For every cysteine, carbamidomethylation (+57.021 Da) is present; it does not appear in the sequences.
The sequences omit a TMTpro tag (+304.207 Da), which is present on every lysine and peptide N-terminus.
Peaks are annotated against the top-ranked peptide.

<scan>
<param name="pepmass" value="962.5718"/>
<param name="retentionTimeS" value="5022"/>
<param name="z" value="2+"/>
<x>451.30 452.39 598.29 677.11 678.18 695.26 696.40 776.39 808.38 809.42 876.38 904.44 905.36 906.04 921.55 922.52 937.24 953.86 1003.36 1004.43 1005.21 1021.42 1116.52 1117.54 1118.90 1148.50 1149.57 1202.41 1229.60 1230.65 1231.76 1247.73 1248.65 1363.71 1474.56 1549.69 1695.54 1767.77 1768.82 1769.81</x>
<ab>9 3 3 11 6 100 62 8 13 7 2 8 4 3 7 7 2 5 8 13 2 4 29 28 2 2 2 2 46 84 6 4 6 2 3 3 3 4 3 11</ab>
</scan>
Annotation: 451.30 y1, 598.29 y2, 695.26 y3, 808.38 y4, 921.55 y5, 1148.50 y7, 1247.73 y8, 677.11 b4, 776.39 b5, 1003.36 b7, 1116.52 b8, 1229.60 b9, 1230.65 y8-NH3, 876.38 a6, 452.39 y1 M+1, 678.18 b4 M+1, 809.42 y4 M+1, 1231.76 y8-NH3 M+1
Best hit: AGEDVQVLIPFK - 0.99
Chemical formula: C77[13C]14H148N16[15N]4O24
Monoisotopic mass: 1923.1326 Da
Matched intensity: 66%
Bonds covered: 7 of 11
Source protein: Titin (TTN, Q8WZ42)
Residues: 28212-28223
Organism: Homo sapiens
Neutral mass: 1923.129 Da
Stretches of unproven order: A1-D4, Q6-V7

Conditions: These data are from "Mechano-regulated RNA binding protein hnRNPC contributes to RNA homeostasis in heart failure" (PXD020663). Sample from Homo sapiens. Digestion: trypsin. The fragmentation method was CID, and the measurements were made on Orbitrap Fusion Lumos. Fragment m/z values are accurate only to about 0.5.